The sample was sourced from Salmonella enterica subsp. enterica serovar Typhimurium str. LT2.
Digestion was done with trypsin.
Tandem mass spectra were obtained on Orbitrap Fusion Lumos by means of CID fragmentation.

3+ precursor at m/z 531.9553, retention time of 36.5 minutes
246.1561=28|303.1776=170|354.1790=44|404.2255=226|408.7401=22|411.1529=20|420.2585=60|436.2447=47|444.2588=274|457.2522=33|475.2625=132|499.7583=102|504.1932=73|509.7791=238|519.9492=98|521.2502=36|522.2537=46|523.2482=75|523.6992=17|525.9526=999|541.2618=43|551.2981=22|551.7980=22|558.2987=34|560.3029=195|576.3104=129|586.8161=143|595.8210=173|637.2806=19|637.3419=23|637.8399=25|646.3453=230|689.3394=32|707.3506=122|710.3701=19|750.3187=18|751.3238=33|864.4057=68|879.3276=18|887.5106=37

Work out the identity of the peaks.
525.9526 → precursor-18(3+)
444.2588 → b8(2+)
509.7791 → b9(2+)
646.3453 → b12(2+)
404.2255 → y4
560.3029 → b10(2+)
595.8210 → b11(2+)
303.1776 → y3
586.8161 → b11-18(2+)
475.2625 → y5
576.3104 → y6
707.3506 → y7
354.1790 → y7(2+)
887.5106 → b8
558.2987 → y6-18
457.2522 → y5-18
689.3394 → y7-18
246.1561 → y2
637.8399 → b12-18(2+) isotope
637.3419 → b12-18(2+)
551.7980 → b10-18(2+) isotope
408.7401 → b7(2+)
551.2981 → b10-18(2+)
710.3701 → b14(2+)

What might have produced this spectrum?
LVRGVQYAMTATGAR (firm, 99%)

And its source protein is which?
Cobalamin reductase PduS (pduS, Q9XDM9, Salmonella typhimurium), residues 72 to 86 (other genes whose proteins hold it: 21).

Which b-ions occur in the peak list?
b7, b8, b9, b10, b11, b12 and b14.